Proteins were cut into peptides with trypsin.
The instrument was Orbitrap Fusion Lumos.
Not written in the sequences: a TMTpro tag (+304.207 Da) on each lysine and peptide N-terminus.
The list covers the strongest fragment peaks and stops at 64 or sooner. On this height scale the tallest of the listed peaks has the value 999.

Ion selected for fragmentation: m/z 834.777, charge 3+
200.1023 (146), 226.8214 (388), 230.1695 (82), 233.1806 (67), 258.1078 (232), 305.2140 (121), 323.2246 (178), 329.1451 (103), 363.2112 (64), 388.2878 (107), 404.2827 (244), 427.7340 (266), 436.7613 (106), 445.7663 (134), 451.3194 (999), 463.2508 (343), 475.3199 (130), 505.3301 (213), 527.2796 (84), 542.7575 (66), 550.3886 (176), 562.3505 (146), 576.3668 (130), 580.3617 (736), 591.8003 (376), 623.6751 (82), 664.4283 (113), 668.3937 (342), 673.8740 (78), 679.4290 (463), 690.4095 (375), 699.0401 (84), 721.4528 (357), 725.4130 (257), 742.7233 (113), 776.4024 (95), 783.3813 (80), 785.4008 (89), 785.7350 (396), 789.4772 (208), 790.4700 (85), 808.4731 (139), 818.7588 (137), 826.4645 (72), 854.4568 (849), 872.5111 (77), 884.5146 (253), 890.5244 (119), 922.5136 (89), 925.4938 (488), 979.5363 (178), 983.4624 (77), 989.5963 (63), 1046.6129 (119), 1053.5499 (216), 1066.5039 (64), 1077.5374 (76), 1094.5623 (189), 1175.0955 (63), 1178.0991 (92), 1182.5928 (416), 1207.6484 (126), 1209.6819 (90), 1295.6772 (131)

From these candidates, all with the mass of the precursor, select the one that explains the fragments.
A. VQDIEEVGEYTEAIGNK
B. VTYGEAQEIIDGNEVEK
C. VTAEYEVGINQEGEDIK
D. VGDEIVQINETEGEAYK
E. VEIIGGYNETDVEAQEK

The answer is B, VTYGEAQEIIDGNEVEK. For the b and y ions, the match counts are 2 for A, 17 for B, 6 for C, 2 for D and 3 for E.

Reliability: confident, 99%
Peak annotations: {"internal-AQ": 200.1023, "internal-QE": 258.1078, "whole tag": 305.2140, "internal-EAQ": 329.1451, "b1": 404.2827, "y1": 451.3194, "b2": 505.3301, "y2-18": 562.3505, "y2": 580.3617, "b3": 668.3937, "y3": 679.4290, "b4": 725.4130, "y4": 808.4731, "a5": 826.4645, "b5": 854.4568, "y5": 922.5136, "b6": 925.4938, "y6": 979.5363, "b7": 1053.5499, "y7-17": 1077.5374, "y7": 1094.5623, "b8": 1182.5928, "y8": 1207.6484, "b9": 1295.6772}